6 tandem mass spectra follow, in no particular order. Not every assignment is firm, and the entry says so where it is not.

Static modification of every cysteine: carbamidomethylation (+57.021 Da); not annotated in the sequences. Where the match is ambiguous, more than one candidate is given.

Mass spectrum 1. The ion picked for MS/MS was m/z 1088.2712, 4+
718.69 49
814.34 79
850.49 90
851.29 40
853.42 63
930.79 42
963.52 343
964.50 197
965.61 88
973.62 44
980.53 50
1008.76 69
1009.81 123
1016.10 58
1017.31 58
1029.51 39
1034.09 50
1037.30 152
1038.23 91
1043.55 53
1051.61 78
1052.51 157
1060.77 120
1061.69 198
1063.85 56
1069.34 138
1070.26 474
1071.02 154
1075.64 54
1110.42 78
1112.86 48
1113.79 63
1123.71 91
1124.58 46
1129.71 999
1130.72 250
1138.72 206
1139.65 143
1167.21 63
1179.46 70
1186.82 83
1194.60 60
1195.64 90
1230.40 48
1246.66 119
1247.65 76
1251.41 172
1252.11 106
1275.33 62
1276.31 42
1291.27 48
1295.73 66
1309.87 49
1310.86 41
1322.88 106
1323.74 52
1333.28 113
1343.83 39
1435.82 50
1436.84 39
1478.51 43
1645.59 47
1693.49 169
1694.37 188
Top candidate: HSNALVDILPPEADSSISLLGDNERPDVTYSDIGGYDM(ox)QK as its M+2 isotope 85%
Matched intensity: 41%; Cleavages seen: 9 of 39; Source protein: 26S proteasome regulatory subunit 6B homolog (CHLRE_09g402450v5, A0A2K3DCQ1); Observed mass: 4349.056 Da (M+2 peak); Residues whose order the peaks leave open: H1-I8, P11-L20, G21-D22, N23-R25, P26-V28, T29-Y30, S31-I33, G34-K40
Assigned peaks:
1129.71,y10
963.52,b9
1130.72,y10 M+1
1138.72,y20 2+
964.50,b9 M+1
1693.49,y31 2+
1052.51,y18 2+
1037.30,b20 2+
1060.77,b10
1322.88,b25 2+
850.49,b8
814.34,y7
1478.51,b28 2+
851.29,b8 M+1

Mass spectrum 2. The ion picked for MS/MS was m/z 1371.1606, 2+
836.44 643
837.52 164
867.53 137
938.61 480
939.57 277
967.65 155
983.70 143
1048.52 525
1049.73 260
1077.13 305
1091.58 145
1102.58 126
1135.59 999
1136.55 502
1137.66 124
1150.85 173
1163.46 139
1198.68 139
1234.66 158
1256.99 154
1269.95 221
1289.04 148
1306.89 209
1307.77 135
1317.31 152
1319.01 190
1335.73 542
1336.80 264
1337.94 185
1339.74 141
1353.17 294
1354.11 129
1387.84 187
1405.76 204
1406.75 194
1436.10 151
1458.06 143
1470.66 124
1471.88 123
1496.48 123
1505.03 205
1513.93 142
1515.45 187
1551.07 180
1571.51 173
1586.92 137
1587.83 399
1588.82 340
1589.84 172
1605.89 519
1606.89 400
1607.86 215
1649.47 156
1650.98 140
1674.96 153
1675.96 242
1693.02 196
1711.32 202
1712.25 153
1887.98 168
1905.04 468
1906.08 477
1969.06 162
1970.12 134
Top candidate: NNLVGHHGYVNTVTVSPDGSLCASGGK as its M+1 isotope 90%
Matched intensity: 56%; Cleavages seen: 9 of 26; Source protein: Small ribosomal subunit protein RACK1 (GBLP, P25387); Observed mass: 2740.307 Da (M+1 peak); Residues whose order the peaks leave open: L3-V4, G5-H7, G8-V10, N11-V13, P17-D18, G19-K27
Assigned peaks:
1135.59,y12
836.44,y9
1335.73,y14
1048.52,y11
1605.89,b15
1136.55,y12 M+1
1906.08,b18 M+1
1905.04,b18
1606.89,b15 M+1
1587.83,b15-H2O
1588.82,b15-H2O M+1
1336.80,y14 M+1
1675.96,b16-NH3
1405.76,b13
1693.02,b16
1406.75,b13 M+1
1387.84,b13-H2O
1150.85,y23 2+
1887.98,b18-NH3
837.52,y9 M+1
1969.06,y20
1234.66,y13
1256.99,y25 2+
1674.96,b16-H2O
1091.58,b10
1970.12,y20 M+1

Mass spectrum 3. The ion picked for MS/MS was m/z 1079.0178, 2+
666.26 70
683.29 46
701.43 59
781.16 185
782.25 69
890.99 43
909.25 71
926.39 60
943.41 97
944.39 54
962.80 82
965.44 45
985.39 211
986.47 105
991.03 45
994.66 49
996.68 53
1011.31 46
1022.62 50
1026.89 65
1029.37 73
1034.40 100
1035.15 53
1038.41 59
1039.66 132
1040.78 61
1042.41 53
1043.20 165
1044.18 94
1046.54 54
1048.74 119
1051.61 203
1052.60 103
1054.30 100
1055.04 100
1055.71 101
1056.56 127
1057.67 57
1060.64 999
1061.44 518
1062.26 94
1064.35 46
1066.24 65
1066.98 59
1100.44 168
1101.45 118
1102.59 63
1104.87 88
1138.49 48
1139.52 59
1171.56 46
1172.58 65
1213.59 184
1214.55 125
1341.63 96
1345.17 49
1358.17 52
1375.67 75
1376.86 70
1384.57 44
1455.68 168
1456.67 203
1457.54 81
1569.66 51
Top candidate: TMLELLNQLDGFDSMSDVK as its M+1 isotope 90%
Matched intensity: 37%; Cleavages seen: 8 of 18; Source protein: AAA+ ATPase domain-containing protein (CHLRE_07g329700v5, A8IHB3); Observed mass: 2156.021 Da (M+1 peak); Residues whose order the peaks leave open: T1-M2, L3-L6, G11-F12, S14-K19
Assigned peaks:
985.39,y9
781.16,y7
1213.59,y11
1100.44,y10
1455.68,y13
1039.66,b9-NH3
1056.56,b9
1214.55,y11 M+1
1101.45,y10 M+1
986.47,y9 M+1
943.41,b8
1341.63,y12
962.80,y17 2+
1375.67,b12
1376.86,b12 M+1
666.26,y6
782.25,y7 M+1
1040.78,b9-NH3 M+1
926.39,b8-NH3
701.43,b6
1038.41,b9-H2O
1057.67,b9 M+1
944.39,b8 M+1
1171.56,b10
683.29,b6-H2O

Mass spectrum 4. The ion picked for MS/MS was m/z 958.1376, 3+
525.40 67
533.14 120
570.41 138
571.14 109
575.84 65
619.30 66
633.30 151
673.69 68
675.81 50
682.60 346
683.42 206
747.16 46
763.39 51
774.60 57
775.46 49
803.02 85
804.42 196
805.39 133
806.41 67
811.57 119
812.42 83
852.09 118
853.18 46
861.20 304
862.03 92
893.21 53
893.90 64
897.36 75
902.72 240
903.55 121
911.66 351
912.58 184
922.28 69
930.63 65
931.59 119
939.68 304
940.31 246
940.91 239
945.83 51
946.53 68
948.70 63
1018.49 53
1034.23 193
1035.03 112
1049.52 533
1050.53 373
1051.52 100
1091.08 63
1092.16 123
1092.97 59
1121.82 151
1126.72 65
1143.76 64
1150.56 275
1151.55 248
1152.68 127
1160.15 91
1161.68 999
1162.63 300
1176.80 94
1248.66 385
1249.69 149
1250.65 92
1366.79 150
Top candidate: KATMVCIPTTSGTGSEVTPFSVVTDER as its M+2 isotope 90%
Matched intensity: 44%; Cleavages seen: 6 of 26; Observed mass: 2871.391 Da (M+2 peak); Residues whose order the peaks leave open: K1-I7, P8-E16, P19-F20, S21-V22, V23-R27
Assigned peaks:
1161.68,y22-H2O 2+
1049.52,y9
1050.53,y9 M+1
911.66,b18 2+
861.20,b17 2+
1150.56,y10
1151.55,y10 M+1
804.42,b7
1034.23,y20 2+
1249.69,y11
805.39,y7
811.57,b16 2+
852.09,b17-H2O 2+
1250.65,y11 M+1
806.41,y7 M+1
525.40,y9 2+
619.30,y5
575.84,y10 2+
1126.72,b22 2+

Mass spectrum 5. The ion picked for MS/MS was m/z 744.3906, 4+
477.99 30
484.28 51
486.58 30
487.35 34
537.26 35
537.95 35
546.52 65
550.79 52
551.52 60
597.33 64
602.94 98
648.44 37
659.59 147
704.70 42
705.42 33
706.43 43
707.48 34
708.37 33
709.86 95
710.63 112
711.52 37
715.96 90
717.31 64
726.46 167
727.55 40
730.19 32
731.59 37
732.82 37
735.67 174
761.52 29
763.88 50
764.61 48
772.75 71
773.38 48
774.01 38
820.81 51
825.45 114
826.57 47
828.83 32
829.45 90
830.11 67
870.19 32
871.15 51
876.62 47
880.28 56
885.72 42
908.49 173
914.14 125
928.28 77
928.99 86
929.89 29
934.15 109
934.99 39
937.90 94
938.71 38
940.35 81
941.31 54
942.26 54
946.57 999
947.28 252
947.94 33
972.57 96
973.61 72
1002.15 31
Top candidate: HPNRPTCLDIILNITDKFVELHGDR as its M+1 isotope 85%; else HPNRPTCLDIILN(deam)ITDKFVELHGDR 10%
Matched intensity: 43%; Cleavages seen: 11 of 24; Source protein: acetyl-CoA carboxytransferase (CHLRE_12g519100v5, A8J646); Observed mass: 2973.533 Da (M+1 peak); Residues whose order the peaks leave open: N3-I10, L12-D16, H22-D24
Assigned peaks (top candidate):
946.57,y24 3+
726.46,y6
659.59,b11 2+
914.14,y23 3+
825.45,y7
934.15,b24 3+
602.94,b10 2+
972.57,y8
937.90,b16 2+
973.61,y8 M+1
597.33,y5
484.28,y4
826.57,y7 M+1
727.55,y6 M+1

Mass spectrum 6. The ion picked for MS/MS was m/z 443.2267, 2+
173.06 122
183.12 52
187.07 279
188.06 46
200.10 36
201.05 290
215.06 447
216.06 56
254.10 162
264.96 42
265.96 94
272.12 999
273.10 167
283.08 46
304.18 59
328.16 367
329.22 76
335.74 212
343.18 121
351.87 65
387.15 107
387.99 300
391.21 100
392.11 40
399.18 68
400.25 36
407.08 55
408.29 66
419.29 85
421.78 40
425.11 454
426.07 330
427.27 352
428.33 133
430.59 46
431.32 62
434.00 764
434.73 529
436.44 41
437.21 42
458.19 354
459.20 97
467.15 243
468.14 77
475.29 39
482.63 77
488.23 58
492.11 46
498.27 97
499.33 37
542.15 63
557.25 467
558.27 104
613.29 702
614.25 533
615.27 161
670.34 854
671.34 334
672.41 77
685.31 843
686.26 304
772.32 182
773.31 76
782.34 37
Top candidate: RGGGGGGGGPR as its M+1 isotope 65%; else LSAFYER 20%
Observed mass: 884.439 Da (M+1 peak)
Assigned peaks (top candidate):
272.12,y2
434.00,precursor-H2O 2+
613.29,b9
614.25,y8
557.25,y7
328.16,b4
671.34,y9
254.10,b3-NH3 or y2-H2O
615.27,y8 M+1
558.27,y7 M+1
672.41,y9 M+1
329.22,y3

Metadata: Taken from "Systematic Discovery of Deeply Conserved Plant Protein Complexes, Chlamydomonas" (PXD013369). The sample was sourced from Chlamydomonas reinhardtii. enzyme=trypsin. The fragment scans are low resolution (about ±0.5 m/z).